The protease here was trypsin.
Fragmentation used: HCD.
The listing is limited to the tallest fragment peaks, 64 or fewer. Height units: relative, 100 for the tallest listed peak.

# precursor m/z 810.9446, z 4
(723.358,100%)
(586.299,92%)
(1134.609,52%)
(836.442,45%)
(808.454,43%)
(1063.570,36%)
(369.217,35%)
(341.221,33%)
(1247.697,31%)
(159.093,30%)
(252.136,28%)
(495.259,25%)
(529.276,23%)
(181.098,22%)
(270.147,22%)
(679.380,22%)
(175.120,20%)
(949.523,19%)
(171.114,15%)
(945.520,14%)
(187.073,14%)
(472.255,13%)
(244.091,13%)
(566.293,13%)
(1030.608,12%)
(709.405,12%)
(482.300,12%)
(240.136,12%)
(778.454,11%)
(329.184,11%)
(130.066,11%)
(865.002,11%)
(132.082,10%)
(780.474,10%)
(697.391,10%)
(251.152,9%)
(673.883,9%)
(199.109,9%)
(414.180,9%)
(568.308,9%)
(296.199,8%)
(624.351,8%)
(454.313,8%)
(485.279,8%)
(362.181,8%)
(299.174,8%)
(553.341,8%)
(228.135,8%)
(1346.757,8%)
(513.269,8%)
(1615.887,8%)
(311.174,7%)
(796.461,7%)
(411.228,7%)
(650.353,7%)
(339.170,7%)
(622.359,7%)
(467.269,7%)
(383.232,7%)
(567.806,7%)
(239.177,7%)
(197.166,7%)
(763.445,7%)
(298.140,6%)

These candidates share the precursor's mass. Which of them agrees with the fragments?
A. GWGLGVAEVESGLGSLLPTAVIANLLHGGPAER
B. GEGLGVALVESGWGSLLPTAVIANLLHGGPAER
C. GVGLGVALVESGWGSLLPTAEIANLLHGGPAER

GEGLGVALVESGWGSLLPTAVIANLLHGGPAER, labeled B. b and y ions matched: 19 for A, 24 for B and 13 for C.

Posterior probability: 99%
Peak annotations: 723.358 [y7], 586.299 [y6], 1134.609 [y11], 836.442 [y8], 808.454 [y16^2], 1063.570 [y10], 369.217 [int PTAV], 341.221 [int NLL], 1247.697 [y12], 159.093 [imm. W], 252.136 [int PTA-H2O], 495.259 [b6-H2O], 529.276 [y5], 181.098 [int PT-H2O], 270.147 [int PTA], 679.380 [b8-H2O], 175.120 [y1], 949.523 [y9], 171.114 [int GL], 187.073 [b2], 472.255 [y4], 244.091 [b3], 566.293 [b7-H2O], 709.405 [y14^2], 482.300 [int PTAVI], 778.454 [b9-H2O], 865.002 [y17^2], 697.391 [b8], 251.152 [int LH], 673.883 [y13^2], 199.109 [int PT], 568.308 [y11^2 M+1], 624.351 [y12^2], 362.181 [y7^2], 299.174 [int IAN], 553.341 [int PTAVIA], 228.135 [int NL], 1346.757 [y13], 513.269 [b6], 1615.887 [y16], 796.461 [b9], 339.170 [b4-H2O], 383.232 [int LPTA], 567.806 [y11^2], 298.140 [int PAE]